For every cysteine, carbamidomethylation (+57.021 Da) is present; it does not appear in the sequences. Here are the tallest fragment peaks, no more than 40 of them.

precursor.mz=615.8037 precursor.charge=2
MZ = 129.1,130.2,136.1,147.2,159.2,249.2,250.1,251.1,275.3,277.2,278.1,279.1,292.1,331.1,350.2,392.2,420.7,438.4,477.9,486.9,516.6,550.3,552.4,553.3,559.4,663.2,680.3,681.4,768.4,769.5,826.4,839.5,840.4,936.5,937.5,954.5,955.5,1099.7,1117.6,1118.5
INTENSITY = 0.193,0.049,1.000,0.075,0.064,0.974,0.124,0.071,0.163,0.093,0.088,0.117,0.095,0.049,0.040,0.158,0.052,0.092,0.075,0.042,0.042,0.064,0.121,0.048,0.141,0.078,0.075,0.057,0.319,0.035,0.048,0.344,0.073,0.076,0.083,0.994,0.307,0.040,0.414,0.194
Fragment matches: y1 147.2; y2 275.3; y3 438.4; y4 552.4; y6 768.4; y7 839.5; y8 954.5; y8(2+) 477.9; y9 1117.6; y9(2+) 559.4; b2 277.2; b3 392.2; b5 550.3; y1-H2O 129.1; y8-H2O 936.5; y8-NH3 937.5; a2 249.2; immonium Y 136.1; y4+i 553.3; y6+i 769.5; y7+i 840.4; y8+i 955.5; y9+i 1118.5
Putative peptide: IYDASENYKK, almost certain, 99%
Mods: none | Precursor mass error: +0.0 ppm | Matched intensity: 84% | From protein: Aconitate hydratase A (acnA, A0QX20) | Taxon: Mycolicibacterium smegmatis | Specificity: one end was not made by the enzyme

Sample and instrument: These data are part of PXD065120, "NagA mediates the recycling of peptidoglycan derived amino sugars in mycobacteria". The sample material stems from Mycolicibacterium smegmatis. Conditions of this sample: material: whole cells; medium: Middlebrook 7H9; time: mid-exponential phase (OD600 0.8); genotype: nagA deletion mutant. The enzyme used for digestion was trypsin. The instrument was Orbitrap Fusion. MS2 resolution: low (0.5 m/z tolerance).